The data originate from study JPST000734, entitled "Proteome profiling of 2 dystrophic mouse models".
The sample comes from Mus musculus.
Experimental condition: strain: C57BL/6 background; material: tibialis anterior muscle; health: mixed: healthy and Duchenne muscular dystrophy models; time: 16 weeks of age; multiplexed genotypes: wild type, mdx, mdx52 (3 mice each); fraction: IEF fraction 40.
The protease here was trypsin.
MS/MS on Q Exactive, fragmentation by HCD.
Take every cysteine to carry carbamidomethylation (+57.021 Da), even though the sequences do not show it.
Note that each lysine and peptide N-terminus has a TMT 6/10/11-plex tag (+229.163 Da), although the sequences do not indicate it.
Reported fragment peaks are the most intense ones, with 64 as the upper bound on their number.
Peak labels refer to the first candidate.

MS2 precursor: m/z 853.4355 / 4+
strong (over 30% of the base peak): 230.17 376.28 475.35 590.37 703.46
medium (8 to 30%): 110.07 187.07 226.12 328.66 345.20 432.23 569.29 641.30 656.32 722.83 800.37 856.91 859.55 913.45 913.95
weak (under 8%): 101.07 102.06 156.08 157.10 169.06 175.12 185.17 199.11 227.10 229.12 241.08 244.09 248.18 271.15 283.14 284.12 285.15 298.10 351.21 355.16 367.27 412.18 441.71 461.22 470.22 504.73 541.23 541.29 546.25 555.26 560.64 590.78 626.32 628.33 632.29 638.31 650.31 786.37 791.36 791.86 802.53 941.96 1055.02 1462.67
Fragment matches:
ion	m/z
y2	475.35
y1	376.28
y3	590.37
y4	703.46
whole tag	230.17
imm(H)	110.07
b4	656.32
b11-H2O²⁺	641.30
internal-EG	187.07
b3	569.29
b13²⁺	800.37
b1	345.20
b14²⁺	856.91
internal-PQ	226.12
b15²⁺+i	913.95
y6	859.55
b2	432.23
b4²⁺	328.66
b15²⁺	913.45
b12-H2O²⁺	722.83
internal-GEG	244.09
a4	628.33
b8-H2O²⁺	504.73
b16²⁺	941.96
b9-H2O²⁺	555.26
internal-PQE	355.16
imm(E)	102.06
internal-PEG	284.12
b7²⁺	470.22
internal-PE	227.10
a3	541.29
b3²⁺	285.15
b6²⁺	441.71
internal-EG-H2O	169.06
b11²⁺	650.31
internal-LD	229.12
internal-GPQ	283.14
b7-H2O²⁺	461.22
b4-H2O	638.31
internal-PQEEG	541.23
internal-GPQE	412.18
internal-PE-CO	199.11
b12	1462.67
b13-H2O²⁺+i	791.86
b10-H2O²⁺	590.78
imm(Q)	101.07
internal-GV	157.10
y5	802.53
b13-H2O²⁺	791.36
Best candidate: DSHSPEGSTATYHLLGPQEEGEGVLDVK
Probability correct: 0.99
Modifications: only the fixed ones | Molecular formula: C142[13C]8H234N36[15N]2O52 | Intensity explained: 90% | Bond coverage: 18 of 27 | Organism: Mus musculus | Neutral mass: 3409.713 Da | Residues whose order the peaks leave open: P5-E6, S8-T11, P17-E22